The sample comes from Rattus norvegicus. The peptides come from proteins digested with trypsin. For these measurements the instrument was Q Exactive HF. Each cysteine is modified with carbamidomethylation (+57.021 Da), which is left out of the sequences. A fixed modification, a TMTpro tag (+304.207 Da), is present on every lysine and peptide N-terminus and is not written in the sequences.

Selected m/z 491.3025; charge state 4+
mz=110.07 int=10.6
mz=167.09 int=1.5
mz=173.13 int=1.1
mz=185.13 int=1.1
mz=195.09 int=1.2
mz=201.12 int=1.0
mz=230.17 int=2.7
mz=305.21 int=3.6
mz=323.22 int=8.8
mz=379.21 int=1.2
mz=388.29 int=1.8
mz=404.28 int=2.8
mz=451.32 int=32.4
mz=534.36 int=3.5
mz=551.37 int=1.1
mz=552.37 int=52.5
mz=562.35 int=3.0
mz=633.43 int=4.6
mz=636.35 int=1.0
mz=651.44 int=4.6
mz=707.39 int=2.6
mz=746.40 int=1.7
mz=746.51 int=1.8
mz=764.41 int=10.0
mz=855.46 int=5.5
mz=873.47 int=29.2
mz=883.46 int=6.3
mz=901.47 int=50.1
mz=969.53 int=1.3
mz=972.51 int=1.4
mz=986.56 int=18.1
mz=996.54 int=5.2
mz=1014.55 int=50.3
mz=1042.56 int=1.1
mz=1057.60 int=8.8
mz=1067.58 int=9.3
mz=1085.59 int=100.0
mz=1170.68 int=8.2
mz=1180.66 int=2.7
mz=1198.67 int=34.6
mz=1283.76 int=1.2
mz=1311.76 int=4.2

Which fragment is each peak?
451.32	y1
552.37	y2
651.44	y3
636.35	b3
707.39	b4
764.41	b5
901.47	b6
1014.55	b7
1085.59	b8
1198.67	b9
1311.76	b10
534.36	y2-H2O
633.43	y3-H2O
746.51	y4-H2O
746.40	b5-H2O
883.46	b6-H2O
996.54	b7-H2O
1067.58	b8-H2O
1180.66	b9-H2O
873.47	a6
986.56	a7
1057.60	a8
1170.68	a9
1283.76	a10
167.09	GH-CO internal
173.13	VT-CO internal
185.13	LA internal
195.09	GH internal
201.12	VT internal
379.21	AGHL internal
110.07	H immonium
305.21	intact tag

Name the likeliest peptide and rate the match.
ETTAGHLALLVTK
Probability correct: 99%